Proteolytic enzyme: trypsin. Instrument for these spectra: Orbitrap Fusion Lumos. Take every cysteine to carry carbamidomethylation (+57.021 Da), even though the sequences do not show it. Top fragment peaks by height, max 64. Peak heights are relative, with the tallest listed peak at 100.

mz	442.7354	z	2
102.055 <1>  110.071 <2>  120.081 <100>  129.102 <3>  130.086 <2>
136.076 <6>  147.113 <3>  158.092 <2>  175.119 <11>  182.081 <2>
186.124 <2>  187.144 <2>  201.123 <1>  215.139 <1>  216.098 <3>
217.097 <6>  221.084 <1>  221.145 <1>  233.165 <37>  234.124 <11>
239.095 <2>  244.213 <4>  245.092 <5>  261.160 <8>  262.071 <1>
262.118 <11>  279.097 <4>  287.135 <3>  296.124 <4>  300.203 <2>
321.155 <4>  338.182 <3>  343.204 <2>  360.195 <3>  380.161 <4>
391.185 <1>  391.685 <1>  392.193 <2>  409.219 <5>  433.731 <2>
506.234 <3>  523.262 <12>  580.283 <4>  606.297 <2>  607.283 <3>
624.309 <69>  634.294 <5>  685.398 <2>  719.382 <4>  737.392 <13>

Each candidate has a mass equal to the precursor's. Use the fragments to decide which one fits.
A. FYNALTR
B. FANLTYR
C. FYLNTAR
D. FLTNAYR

The answer is FLTNAYR, option D. Totals of matched b and y ions: 2 for A, 3 for B, 2 for C and 7 for D.

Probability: 0.99
Explained peaks:
mz,ion
120.081,immonium F
136.076,immonium Y
158.092,y(1)-17
175.119,y(1)
187.144,LT-28 internal
215.139,LT internal
216.098,TN internal
233.165,a(2)
261.160,b(2)
287.135,TNA internal
321.155,y(2)-17
338.182,y(2)
360.195,y(6)-18(2+)
392.193,y(3)-17
409.219,y(3)
433.731,p-18(2+)
506.234,y(4)-17
523.262,y(4)
606.297,y(5)-18
607.283,y(5)-17
624.309,y(5)
719.382,y(6)-18
737.392,y(6)